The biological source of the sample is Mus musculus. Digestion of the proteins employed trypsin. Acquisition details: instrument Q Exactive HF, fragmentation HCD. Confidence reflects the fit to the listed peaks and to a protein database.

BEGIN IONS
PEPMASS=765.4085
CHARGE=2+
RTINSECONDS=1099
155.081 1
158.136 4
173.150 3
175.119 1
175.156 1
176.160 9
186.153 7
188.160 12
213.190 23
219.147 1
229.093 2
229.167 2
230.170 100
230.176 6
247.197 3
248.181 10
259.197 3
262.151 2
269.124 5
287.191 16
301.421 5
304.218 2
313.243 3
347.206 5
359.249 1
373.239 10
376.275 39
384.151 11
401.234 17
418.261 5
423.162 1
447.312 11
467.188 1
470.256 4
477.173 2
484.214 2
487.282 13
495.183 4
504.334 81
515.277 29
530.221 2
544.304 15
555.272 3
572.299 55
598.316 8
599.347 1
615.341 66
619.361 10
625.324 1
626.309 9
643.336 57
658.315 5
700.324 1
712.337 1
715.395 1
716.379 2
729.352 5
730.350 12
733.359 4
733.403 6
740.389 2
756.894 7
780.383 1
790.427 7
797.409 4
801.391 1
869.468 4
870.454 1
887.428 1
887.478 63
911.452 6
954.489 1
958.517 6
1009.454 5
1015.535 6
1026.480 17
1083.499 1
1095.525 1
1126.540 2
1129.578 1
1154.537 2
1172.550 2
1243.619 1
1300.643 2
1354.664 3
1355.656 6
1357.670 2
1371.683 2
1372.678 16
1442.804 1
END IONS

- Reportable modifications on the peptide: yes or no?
  Yes. To be listed: a TMT 6/10/11-plex tag on the N-terminus and a TMT 6/10/11-plex tag on K12.

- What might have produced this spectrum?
  (+229.16)-GNNGAPGNDGAK(+229.16) - very strong, 99%

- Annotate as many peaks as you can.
    376.275 y1
  447.312 y2
  504.334 y3
  619.361 y4
  733.403 y5
  790.427 y6
  887.478 y7
  958.517 y8
  1015.535 y9
  1129.578 y10
  1243.619 y11
  287.191 b1
  401.234 b2
  515.277 b3
  572.299 b4
  643.336 b5
  740.389 b6
  797.409 b7
  911.452 b8
  1026.480 b9
  1083.499 b10
  1154.537 b11
  359.249 y1-NH3
  715.395 y5-H2O
  716.379 y5-NH3
  869.468 y7-H2O
  870.454 y7-NH3
  555.272 b4-NH3
  625.324 b5-H2O
  626.309 b5-NH3
  780.383 b7-NH3
  1009.454 b9-NH3
  259.197 a1
  373.239 a2
  487.282 a3
  544.304 a4
  615.341 a5
  1126.540 a11
  756.894 precursor-NH3++
  155.081 internal-PG
  229.093 internal-NN
  269.124 internal-PGN
  384.151 internal-PGND
  230.170 intact tag